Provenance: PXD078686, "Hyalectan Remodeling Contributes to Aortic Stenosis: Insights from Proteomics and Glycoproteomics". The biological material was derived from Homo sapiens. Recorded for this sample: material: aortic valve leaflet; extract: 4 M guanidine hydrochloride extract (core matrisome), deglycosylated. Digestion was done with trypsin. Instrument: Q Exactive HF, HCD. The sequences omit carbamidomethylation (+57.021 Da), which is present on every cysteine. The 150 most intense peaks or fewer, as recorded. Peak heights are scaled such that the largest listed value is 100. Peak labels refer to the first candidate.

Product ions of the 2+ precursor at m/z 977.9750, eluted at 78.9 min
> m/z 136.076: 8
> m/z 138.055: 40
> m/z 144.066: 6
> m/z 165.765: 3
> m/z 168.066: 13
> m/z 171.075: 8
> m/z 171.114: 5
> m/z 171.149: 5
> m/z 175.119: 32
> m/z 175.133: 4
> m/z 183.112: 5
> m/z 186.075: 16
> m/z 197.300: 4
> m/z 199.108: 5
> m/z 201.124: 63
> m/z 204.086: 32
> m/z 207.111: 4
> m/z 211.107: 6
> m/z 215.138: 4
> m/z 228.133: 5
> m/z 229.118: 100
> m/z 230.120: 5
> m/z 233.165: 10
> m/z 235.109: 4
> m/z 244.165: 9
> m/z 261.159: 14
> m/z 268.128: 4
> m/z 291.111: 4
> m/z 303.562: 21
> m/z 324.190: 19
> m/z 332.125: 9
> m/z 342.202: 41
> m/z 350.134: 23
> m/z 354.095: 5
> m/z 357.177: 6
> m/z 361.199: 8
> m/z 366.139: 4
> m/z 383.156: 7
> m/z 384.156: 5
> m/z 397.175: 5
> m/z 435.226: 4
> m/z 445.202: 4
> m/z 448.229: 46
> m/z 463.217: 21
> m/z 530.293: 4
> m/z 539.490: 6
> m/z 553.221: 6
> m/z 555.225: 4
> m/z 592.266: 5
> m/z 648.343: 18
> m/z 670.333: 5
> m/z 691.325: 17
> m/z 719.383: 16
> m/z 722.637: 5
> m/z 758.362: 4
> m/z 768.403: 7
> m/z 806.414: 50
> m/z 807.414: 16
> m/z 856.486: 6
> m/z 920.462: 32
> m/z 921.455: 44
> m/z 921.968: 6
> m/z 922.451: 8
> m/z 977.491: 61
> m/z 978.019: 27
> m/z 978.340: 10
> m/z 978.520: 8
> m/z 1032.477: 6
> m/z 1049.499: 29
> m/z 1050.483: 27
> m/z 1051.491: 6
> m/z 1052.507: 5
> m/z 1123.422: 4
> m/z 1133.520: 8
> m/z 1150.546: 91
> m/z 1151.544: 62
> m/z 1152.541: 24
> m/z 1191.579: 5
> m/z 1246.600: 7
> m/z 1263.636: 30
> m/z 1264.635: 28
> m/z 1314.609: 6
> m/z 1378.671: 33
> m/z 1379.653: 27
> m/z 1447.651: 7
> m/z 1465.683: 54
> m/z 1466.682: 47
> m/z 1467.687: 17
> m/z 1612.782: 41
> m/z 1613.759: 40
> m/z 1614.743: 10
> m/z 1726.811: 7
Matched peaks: y1 +R (175.119) | y2 +W (361.199) | y3 +S (448.229) | y5 +TV (648.343) | y6 +A (719.383) | y7 +S (806.414) | y8 +N (920.462) | y9 +E (1049.499) | y10 +T (1150.546) | y11 +I (1263.636) | y12 +D (1378.671) | y13 +S (1465.683) | y14 +F (1612.782) | b2 +EV (229.118) | b3 +I (342.202) | b6 +FSD (691.325) | y9-NH3 (1032.477) | y10-NH3 (1133.520) | y11-NH3 (1246.600) | b2-H2O (211.107) | b3-H2O (324.190) | a2 (201.124) | int(FS-CO) (207.111) | int(IT) (215.138) | int(IF-CO) (233.165) | int(FS) (235.109) | int(IF) (261.159) | int(FSD-H2O) (332.125) | int(FSD) (350.134) | int(IFSD) (463.217) | b2 isotope (230.120) | y7 isotope (807.414) | y10 isotope (1151.544) | y10 2nd isotope (1152.541) | y11 isotope (1264.635) | y13 isotope (1466.682) | y13 2nd isotope (1467.687)
Interpretation: EVIFSDITENSATVSWR at M+1
Estimated confidence: 85%
Other contenders: none close
PTMs: none; Molecular formula: C86H132N22O30; Calculated monoisotopic mass: 1952.9480 Da; Share of listed intensity explained: 64%; From protein: Tenascin (TNC, P24821); Order not fixed by the main ion series: E1-V2, T13-V14